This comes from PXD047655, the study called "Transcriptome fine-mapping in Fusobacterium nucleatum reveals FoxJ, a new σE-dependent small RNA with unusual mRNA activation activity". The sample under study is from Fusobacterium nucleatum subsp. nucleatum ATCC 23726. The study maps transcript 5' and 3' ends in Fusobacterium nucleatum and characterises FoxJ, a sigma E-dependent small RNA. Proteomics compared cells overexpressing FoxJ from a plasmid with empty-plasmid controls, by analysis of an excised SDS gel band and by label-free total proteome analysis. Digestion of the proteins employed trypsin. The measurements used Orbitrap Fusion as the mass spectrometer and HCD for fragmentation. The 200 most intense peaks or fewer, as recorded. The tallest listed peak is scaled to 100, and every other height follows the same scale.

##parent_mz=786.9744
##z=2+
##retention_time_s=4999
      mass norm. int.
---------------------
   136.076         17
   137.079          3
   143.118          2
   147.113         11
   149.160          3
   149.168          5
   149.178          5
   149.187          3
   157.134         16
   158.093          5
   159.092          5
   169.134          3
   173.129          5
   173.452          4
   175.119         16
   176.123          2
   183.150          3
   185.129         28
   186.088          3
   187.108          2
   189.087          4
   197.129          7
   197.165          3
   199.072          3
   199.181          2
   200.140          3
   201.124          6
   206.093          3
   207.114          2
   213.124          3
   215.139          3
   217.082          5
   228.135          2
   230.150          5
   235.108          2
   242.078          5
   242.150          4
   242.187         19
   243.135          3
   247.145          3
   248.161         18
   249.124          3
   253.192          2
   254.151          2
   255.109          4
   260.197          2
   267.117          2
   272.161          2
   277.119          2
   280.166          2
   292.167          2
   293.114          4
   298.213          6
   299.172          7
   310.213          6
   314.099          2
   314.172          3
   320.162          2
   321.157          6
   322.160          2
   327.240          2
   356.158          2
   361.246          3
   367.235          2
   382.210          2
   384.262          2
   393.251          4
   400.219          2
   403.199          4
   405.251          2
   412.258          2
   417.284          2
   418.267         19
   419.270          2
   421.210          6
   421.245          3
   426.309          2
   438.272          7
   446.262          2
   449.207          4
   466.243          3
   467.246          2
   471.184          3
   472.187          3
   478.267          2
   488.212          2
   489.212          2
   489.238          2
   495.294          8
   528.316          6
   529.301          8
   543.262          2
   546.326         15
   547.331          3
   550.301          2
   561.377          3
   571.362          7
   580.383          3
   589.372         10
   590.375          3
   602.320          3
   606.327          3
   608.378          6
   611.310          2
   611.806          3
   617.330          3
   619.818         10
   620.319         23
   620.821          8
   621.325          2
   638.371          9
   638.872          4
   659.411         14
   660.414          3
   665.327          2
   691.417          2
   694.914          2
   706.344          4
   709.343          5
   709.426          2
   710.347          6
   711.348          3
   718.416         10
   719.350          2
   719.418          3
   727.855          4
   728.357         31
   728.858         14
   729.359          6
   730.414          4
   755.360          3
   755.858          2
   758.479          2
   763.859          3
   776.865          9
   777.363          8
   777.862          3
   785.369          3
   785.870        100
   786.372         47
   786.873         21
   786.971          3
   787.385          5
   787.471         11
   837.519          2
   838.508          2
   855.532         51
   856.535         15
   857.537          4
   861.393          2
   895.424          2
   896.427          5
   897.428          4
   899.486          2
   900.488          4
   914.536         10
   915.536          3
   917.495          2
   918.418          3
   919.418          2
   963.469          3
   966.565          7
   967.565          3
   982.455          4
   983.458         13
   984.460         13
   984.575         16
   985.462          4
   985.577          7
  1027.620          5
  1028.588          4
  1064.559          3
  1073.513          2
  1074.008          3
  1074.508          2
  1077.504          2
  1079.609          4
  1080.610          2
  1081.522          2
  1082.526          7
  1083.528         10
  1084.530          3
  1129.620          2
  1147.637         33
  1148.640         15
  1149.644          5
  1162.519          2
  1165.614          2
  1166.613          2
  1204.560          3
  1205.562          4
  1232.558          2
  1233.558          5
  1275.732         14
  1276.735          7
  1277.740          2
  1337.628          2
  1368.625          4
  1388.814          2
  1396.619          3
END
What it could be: {"ALIKYEPVIQGITK": 0.99}
Formula: C74H125N17O20
Calculated monoisotopic mass: 1571.9287 Da
Precursor mass error: +3.5 ppm
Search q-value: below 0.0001
Protein: DNA-directed RNA polymerase subunit beta' (rpoC, Q8RHI7)
Protein positions: 1235-1248
Protein's organism: Fusobacterium nucleatum
Measured neutral mass: 1571.934 Da
Order not fixed by the main ion series: A1-L2
Ion assignments:
ion	m/z
imm. Y	136.076
imm. Y isotope	137.079
y1	147.113
a2	157.134
QG-CO internal	158.093
PV-CO internal	169.134
b2	185.129
QG internal	186.088
PV internal	197.129
IT internal	215.139
y2-H2O	230.150
IQ internal	242.150
IK internal	242.187
y2	248.161
GIT-H2O internal	254.151
GIT internal	272.161
KY internal	292.167
YE internal	293.114
b3	298.213
IQG internal	299.172
PVI internal	310.213
y3	361.246
QGIT internal	400.219
KYE-H2O internal	403.199
IKY internal	405.251
IQGI internal	412.258
y4	418.267
y4 isotope	419.270
KYE internal	421.210
b4	426.309
PVIQ internal	438.272
YEPV internal	489.238
PVIQG internal	495.294
y5-H2O	528.316
y5-NH3	529.301
y5	546.326
y5 isotope	547.331
a5	561.377
b5-H2O	571.362
b5	589.372
b5 isotope	590.375
PVIQGI internal	608.378
y11²⁺	638.371
y11²⁺ isotope	638.872
y6	659.411
y6 isotope	660.414
y12²⁺	694.914
b6	718.416
b6 isotope	719.418
y7	758.479
prec²⁺	786.971
y8-H2O	837.519
y8-NH3	838.508
y8	855.532
y8 isotope	856.535
y8 2nd isotope	857.537
b8	914.536
b8 isotope	915.536
y9-H2O	966.565
y9-H2O isotope	967.565
y9	984.575
y9 isotope	985.577
b9	1027.620
y10-H2O	1129.620
y10	1147.637
y10 isotope	1148.640
y10 2nd isotope	1149.644
y11	1275.732
y11 isotope	1276.735
y11 2nd isotope	1277.740
y12	1388.814